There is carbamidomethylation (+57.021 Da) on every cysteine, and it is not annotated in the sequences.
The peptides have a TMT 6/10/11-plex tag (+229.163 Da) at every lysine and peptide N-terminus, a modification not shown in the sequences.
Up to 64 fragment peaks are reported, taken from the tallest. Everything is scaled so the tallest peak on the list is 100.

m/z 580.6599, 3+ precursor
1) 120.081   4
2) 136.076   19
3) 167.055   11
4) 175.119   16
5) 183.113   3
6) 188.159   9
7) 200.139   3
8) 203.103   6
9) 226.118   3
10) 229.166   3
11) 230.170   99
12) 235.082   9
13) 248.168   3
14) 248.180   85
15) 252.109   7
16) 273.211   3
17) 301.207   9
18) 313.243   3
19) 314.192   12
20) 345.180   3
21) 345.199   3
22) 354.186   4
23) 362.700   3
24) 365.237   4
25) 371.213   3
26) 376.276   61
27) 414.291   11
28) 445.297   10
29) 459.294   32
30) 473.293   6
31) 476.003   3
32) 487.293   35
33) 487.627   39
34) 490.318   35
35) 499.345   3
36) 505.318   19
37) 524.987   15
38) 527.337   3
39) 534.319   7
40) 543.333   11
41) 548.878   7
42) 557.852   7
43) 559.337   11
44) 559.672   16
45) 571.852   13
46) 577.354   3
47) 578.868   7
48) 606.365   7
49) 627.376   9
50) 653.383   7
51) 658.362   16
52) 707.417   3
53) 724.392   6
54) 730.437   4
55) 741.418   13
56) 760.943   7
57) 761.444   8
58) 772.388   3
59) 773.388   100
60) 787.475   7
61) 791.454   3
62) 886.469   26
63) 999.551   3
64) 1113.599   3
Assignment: ALEDDIINHNK 99%
Mods: only the fixed ones
Chemical formula: C70[13C]8H128N18[15N]2O24
Precursor mass error: -2.3 ppm
Cleavages seen: 10 of 10
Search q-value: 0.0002
Taxon: Homo sapiens
Precursor neutral mass: 1738.958 Da
Matched peaks:
230.170  whole tag
273.211  a1
301.207  b1
314.192  y3^2
362.700  y4-NH3^2
371.213  y4^2
376.276  y1
414.291  b2
473.293  y2-NH3
490.318  y2
543.333  b3
627.376  y3
658.362  b4
724.392  y4-NH3
741.418  y4
773.388  b5
886.469  b6
999.551  b7
1113.599  b8

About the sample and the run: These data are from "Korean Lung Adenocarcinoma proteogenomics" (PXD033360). Sample from Homo sapiens. For digestion, trypsin was used. The mass spectrometer used was Q Exactive, with HCD as the fragmentation method.